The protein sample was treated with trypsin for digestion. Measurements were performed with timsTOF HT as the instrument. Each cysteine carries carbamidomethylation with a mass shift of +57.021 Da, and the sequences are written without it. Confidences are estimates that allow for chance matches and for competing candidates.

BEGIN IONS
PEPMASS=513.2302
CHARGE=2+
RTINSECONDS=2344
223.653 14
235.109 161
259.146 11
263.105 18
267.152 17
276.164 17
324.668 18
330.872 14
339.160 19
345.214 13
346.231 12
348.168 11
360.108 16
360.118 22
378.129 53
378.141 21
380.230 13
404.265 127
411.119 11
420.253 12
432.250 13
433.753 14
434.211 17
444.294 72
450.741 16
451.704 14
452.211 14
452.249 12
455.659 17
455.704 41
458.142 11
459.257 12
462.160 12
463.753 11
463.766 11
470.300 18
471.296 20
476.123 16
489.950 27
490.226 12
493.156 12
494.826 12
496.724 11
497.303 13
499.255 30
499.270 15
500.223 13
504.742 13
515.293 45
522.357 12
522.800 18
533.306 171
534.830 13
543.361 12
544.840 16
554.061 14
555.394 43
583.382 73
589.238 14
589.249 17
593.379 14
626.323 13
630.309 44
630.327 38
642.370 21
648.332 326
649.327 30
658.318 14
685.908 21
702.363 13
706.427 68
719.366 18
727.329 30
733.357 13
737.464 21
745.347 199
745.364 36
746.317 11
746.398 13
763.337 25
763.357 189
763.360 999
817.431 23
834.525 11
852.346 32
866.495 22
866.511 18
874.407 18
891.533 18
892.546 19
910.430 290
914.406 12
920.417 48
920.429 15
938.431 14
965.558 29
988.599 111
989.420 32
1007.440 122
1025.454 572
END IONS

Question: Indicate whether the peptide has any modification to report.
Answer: None.

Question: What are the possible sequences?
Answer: DFDDEKTR
ID confidence: secure, 99%
Not ruled out: -

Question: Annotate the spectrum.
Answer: 235.109: a2 | 263.105: b2 | 267.152: y4^2 | 276.164: y2 | 324.668: y5^2 | 360.118: b3-18 | 378.129: b3 | 404.265: y3 | 493.156: b4 | 515.293: y4-18 | 533.306: y4 | 630.327: y5-18 | 648.332: y5 | 745.347: y6-18 | 763.357: y6 | 910.430: y7 | 1025.454: prec